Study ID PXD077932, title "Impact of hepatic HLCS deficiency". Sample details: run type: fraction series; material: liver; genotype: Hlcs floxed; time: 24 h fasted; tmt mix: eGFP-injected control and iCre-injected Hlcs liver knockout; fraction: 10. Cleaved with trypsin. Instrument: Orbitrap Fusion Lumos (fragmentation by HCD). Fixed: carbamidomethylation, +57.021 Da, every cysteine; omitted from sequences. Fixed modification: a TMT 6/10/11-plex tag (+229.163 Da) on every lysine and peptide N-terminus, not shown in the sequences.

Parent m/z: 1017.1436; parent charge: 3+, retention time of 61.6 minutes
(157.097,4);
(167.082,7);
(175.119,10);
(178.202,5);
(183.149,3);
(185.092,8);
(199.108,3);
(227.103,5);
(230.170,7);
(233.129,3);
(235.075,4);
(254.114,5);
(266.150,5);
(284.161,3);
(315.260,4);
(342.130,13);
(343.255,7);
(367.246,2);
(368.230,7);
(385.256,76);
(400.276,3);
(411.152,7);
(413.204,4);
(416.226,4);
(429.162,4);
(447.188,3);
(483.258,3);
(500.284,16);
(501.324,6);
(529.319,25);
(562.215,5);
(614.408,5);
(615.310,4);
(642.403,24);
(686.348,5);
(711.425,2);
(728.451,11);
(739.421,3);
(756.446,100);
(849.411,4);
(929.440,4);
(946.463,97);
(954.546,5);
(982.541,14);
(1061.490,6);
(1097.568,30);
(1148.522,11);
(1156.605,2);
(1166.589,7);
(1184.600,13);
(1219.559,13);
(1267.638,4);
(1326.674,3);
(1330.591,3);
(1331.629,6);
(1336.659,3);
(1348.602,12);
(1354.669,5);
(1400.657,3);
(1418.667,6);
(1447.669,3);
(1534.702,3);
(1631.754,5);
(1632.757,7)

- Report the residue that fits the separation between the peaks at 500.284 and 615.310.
  The spacing comes out at 115.026. That corresponds to aspartate (D), residue mass 115.027.

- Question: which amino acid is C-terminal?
  Arginine, written R.

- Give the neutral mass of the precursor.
  That works out to 3048.409 Da: (m/z − 1.00728) × 3.

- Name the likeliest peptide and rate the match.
  IGELNPEDSM[+15.9949]SPSVEASDPYADDPIR
Chance of being right: 99%
Alternatives: n/a

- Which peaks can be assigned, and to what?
  157.097  SP-28 internal
167.082  SP-18 internal
175.119  y1
185.092  SP internal
199.108  PE-28 internal
227.103  PE internal
230.170  tag ion
235.075  SM[+15.9949] internal
266.150  PSV-18 internal
284.161  PSV internal
315.260  a1
342.130  PED internal
343.255  b1
367.246  y3-18
368.230  y3-17
385.256  y3
400.276  b2
413.204  PSVE internal
429.162  PEDS internal
447.188  DPYA internal
483.258  y4-17
500.284  y4
501.324  a3
529.319  b3
562.215  PYADD internal
614.408  a4
615.310  y5
642.403  b4
686.348  y6
728.451  a5
739.421  b5-17
756.446  b5
849.411  y7
929.440  y8-17
946.463  y8
954.546  a7
982.541  b7
1061.490  y9
1097.568  b8
1148.522  y10
1156.605  a9
1166.589  b9-18
1184.600  b9
1219.559  y11
1267.638  b10-64
1330.591  y12-18
1331.629  b10
1348.602  y12
1354.669  b11-64
1400.657  b11-18
1418.667  b11
1447.669  y13
1534.702  y14
1631.754  y15
1632.757  y15 13C

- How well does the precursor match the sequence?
  The error is +0.6 ppm, given a calculated m/z of 1017.1430.

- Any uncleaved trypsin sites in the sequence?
  No missed cleavages.

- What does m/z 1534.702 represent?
  The peak at m/z 1534.702 is y14: the last 14 residues (SVEASDPYADDPIR), charge 1+.